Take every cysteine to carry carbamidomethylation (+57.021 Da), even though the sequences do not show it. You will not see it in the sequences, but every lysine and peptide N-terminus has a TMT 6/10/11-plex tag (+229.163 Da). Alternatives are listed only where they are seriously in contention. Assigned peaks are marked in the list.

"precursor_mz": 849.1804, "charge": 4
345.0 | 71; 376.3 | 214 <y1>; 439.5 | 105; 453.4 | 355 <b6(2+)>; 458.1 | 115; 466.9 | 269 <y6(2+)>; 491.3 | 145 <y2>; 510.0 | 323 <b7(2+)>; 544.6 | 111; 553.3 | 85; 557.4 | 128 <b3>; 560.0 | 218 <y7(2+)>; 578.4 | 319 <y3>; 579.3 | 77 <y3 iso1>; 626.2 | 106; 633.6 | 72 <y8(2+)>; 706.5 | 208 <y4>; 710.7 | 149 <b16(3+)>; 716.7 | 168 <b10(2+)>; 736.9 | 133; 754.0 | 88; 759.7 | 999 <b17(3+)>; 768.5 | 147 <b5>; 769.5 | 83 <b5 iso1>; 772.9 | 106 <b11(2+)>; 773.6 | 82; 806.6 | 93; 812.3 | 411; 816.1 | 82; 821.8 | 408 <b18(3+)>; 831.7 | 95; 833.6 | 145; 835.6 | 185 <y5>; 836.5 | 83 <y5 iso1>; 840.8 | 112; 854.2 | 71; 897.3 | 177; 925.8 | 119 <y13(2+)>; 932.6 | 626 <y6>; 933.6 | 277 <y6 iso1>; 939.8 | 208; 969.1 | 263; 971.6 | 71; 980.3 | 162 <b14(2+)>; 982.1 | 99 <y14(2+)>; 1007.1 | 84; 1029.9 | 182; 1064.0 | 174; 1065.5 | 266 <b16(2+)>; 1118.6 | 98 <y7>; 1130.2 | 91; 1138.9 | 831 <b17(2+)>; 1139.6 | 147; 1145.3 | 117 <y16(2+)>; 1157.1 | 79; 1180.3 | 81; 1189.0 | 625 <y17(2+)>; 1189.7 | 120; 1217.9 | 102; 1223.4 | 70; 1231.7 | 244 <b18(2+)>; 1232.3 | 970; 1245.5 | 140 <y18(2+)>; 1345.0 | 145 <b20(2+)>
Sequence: DLVPNHLSYYLYNHVAM(ox)WPEQSDK
Match confidence: firm, 99%
Could also be: none in contention
Modified residues: oxidation on M17 | Formula: C150[13C]8H231N35[15N]2O44S | Monoisotopic mass: 3392.6905 Da | Intensity explained: 64% | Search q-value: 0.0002 | From protein: Leucine--tRNA ligase, cytoplasmic (LARS1, Q9P2J5) | Observed mass: 3392.692 Da | Stretches of unproven order: D1-V3, P4-N5, Y12-H14, V15-A16

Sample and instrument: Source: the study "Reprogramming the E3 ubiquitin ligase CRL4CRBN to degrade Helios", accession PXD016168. Source species: Homo sapiens. Sample details: run type: fraction series; strain: Jurkat; material: cells; health: T-cell acute lymphoblastic leukemia cell line; time: 4 hours; tmt channels: vehicle (DMSO) x3, ALV1 1 µM, ALV2 1 µM; fraction: 18. Enzymatic digestion was performed using trypsin. Run on Orbitrap Fusion Lumos, fragmented with CID. Fragment m/z values are accurate only to about 0.5.